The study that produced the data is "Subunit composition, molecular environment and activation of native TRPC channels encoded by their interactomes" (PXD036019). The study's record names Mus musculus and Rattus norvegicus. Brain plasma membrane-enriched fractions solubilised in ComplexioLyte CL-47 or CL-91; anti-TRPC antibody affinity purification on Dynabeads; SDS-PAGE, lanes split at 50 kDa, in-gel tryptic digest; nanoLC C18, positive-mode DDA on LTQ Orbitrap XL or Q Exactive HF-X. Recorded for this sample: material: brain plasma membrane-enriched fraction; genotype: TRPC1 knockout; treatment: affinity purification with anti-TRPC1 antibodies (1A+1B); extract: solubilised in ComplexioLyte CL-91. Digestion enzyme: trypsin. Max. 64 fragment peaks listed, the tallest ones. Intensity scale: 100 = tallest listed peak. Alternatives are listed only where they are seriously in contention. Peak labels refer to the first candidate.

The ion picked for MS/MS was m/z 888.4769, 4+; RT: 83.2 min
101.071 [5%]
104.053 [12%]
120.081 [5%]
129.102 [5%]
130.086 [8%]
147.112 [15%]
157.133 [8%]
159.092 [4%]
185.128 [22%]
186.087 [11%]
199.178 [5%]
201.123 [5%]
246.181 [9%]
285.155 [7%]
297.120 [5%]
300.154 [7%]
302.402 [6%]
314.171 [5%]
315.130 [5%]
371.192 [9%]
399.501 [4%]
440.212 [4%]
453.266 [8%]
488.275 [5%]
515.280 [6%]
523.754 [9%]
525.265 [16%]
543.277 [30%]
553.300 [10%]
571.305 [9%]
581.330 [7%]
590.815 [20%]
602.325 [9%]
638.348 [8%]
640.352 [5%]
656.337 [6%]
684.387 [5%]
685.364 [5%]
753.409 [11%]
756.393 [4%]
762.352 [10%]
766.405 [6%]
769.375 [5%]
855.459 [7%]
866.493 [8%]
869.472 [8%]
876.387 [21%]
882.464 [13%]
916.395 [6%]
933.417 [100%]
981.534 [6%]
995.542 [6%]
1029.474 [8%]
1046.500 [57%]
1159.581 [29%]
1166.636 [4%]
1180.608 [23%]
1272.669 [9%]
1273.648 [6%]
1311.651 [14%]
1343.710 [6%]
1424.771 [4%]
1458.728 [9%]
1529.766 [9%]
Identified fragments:
- Q immonium, 101.07
- M immonium, 104.05
- y1-H2O, 129.10
- y1-NH3, 130.09
- y1, 147.11
- a2, 157.13
- b2, 185.13
- internal QG, 186.09
- internal LS, 201.12
- y2, 246.18
- internal VGQ, 285.16
- internal EQG-H2O, 297.12
- internal LAD, 300.15
- b3, 314.17
- internal EQG, 315.13
- internal LEQ, 371.19
- internal PLLE, 453.27
- y4, 488.28
- a6, 515.28
- y9++, 523.75
- b6-H2O, 525.27
- b6, 543.28
- internal PLLEQ, 581.33
- y5, 602.33
- internal PLLEQG, 638.35
- b8, 753.41
- y14-H2O++, 756.39
- y6, 762.35
- b9, 866.49
- y7, 876.39
- y8-NH3, 916.40
- y8, 933.42
- b10, 995.54
- y9-NH3, 1029.47
- y9, 1046.50
- y10, 1159.58
- b12, 1180.61
- y11, 1272.67
- b13, 1311.65
- y12, 1343.71
- y13, 1458.73
- y14, 1529.77
Assignment: LAETGAPLLEQGMIVGQLSLADALIIGNC[Carbamidomethyl]NNQVK
Conf.: 90%
Competing matches: -
Explained intensity: 79%
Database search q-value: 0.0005
Neutral mass: 3549.878 Da
Residues the ladder does not order: L1-A2, T4-A6, P7-L8, Q11-G12, I14-L20, N31-Q32